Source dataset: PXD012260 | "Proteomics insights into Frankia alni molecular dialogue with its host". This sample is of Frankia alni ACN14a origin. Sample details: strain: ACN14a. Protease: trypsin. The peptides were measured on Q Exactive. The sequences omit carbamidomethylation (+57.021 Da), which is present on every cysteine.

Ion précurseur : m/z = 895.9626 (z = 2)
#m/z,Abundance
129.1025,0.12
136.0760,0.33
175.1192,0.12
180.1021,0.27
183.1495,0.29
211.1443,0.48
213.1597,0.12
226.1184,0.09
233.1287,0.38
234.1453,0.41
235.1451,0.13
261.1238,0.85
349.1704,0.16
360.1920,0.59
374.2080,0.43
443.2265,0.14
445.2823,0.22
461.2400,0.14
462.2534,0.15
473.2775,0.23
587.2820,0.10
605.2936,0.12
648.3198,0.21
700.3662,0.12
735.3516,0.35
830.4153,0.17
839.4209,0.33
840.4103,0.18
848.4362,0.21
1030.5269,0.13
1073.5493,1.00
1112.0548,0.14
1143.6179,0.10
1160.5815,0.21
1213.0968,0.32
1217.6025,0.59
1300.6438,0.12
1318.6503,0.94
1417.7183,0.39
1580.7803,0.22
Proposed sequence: IPYVTGSPQLSGELDSK
Posterior probability: 0.99
Could also be: none found
Modified residues: none
Formula: C79H127N19O28
Backbone bonds with an ion: 13 of 16
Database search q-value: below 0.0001
Protein match: High-affinity branched chain amino acid ABC transporter, amino acid-binding protein (FRAAL0792, Q0RSK1)
Residues: 91-107
Precursor neutral mass: 1789.911 Da
Residues the ladder does not order: P8-Q9, G12-E13, S16-K17
What each peak is:
234.1453 → y2
349.1704 → y3
462.2534 → y4
648.3198 → y6
735.3516 → y7
848.4362 → y8
1073.5493 → y10
1160.5815 → y11
1217.6025 → y12
1318.6503 → y13
1417.7183 → y14
1580.7803 → y15
839.4209 → y16^2+
211.1443 → b2
374.2080 → b3
473.2775 → b4
129.1025 → y1-18
1300.6438 → y13-18
700.3662 → b7-18
183.1495 → a2
445.2823 → a4
226.1184 → internal-PQ
233.1287 → internal-PY-28
261.1238 → internal-PY
360.1920 → internal-PYV
461.2400 → internal-PYVT
605.2936 → internal-PYVTGS
136.0760 → immonium Y